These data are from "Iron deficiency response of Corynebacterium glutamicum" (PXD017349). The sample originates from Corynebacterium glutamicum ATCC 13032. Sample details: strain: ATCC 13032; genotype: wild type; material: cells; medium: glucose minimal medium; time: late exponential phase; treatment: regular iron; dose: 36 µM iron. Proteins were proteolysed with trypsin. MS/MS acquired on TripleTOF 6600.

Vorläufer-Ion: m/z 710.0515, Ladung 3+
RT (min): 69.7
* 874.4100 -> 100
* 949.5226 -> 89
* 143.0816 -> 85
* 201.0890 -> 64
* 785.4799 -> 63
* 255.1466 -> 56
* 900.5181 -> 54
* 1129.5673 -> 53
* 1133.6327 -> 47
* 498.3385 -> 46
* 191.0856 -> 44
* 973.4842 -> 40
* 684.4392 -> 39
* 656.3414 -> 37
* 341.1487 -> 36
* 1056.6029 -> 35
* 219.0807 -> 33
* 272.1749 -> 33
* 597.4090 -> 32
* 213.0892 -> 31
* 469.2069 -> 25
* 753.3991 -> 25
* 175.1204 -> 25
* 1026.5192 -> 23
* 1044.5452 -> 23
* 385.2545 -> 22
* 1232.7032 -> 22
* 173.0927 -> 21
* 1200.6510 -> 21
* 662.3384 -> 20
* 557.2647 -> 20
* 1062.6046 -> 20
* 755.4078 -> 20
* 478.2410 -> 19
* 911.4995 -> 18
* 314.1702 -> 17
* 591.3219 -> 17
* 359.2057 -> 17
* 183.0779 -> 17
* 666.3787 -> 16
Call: SMVTSRPDVVGVDTSVILPR
Confidence: 99%
Elemental formula: C91H158N26O30S
Monoisotopic mass: 2127.1358 Da
Precursor error: -1.5 ppm
Protein match: Glycine--tRNA ligase (glyQS, Q8NNC6)
Fragment ions:
874.4100	b8
785.4799	y7
255.1466	y2-17
900.5181	y8
1129.5673	b11
498.3385	y4
191.0856	a2
973.4842	b9
684.4392	y6
1056.6029	y10
219.0807	b2
272.1749	y2
597.4090	y5
213.0892	internal PD
175.1204	y1
385.2545	y3
662.3384	b6
478.2410	b9-18^2+
Probable second peptide in the scan: EALLPDQQVALPVSGHLPSR/3 at m/z 709.72, with b2 201.0890, b3 314.1702, y3 359.2057, y7 753.3991, y9 949.5226, y10 1062.6046